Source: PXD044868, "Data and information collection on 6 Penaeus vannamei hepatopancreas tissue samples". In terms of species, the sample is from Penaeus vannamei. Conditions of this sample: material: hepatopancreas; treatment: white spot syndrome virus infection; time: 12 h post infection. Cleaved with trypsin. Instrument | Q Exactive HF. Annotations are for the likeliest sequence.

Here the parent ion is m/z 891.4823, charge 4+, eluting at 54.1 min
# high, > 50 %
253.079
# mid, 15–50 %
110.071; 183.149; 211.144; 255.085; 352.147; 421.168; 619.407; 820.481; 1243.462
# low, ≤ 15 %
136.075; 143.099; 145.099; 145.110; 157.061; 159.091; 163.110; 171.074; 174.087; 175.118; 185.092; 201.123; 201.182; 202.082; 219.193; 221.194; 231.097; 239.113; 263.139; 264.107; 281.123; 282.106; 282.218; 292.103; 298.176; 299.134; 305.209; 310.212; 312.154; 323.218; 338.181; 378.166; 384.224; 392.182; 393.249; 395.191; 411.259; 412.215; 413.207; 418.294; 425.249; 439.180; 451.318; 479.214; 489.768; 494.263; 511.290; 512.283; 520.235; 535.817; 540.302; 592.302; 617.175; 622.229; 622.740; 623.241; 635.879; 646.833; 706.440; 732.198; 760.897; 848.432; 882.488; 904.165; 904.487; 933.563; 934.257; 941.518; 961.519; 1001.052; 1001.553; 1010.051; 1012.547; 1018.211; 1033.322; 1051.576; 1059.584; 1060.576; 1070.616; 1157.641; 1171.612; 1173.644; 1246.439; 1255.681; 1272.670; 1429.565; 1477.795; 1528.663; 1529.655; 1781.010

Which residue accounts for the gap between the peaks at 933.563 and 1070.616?
Here the gap is 137.053, a match for histidine (H) with its residue mass of 137.059.

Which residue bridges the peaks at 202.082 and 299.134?
Measured gap 97.052 versus residue mass 97.053: a match to proline (P).

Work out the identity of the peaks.
110.071 is H immonium; 136.075 is Y immonium; 174.087 is a2; 202.082 is b2; 281.123 is b3-H2O; 282.106 is b3-NH3; 298.176 is internal-SPL; 299.134 is b3; 310.212 is y3++; 338.181 is internal-VHT; 384.224 is a4; 392.182 is internal-LYD; 395.191 is b4-NH3; 411.259 is internal-PLVT; 412.215 is b4; 451.318 is y1; 479.214 is internal-SLYD; 494.263 is b5-NH3; 511.290 is b5; 535.817 is y7++; 540.302 is internal-PLVTE; 619.407 is y3; 635.879 is y9++; 706.440 is y4; 820.481 is y5; 882.488 is y15-NH3++; 933.563 is y6; 941.518 is y16++; 1001.052 is y17-H2O++; 1001.553 is y17-H2O++ isotope; 1010.051 is y17++; 1018.211 is y26+++; 1059.584 is y18++; 1070.616 is y7; 1173.644 is y20++

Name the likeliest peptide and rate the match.
NSPLVTELSLYDIVHTPGVAADLSHINSPAK[iTRAQ8plex] (99%)

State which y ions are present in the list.
y1, y3, y4, y5, y6, y7, y9, y16, y17, y18, y20 and y26.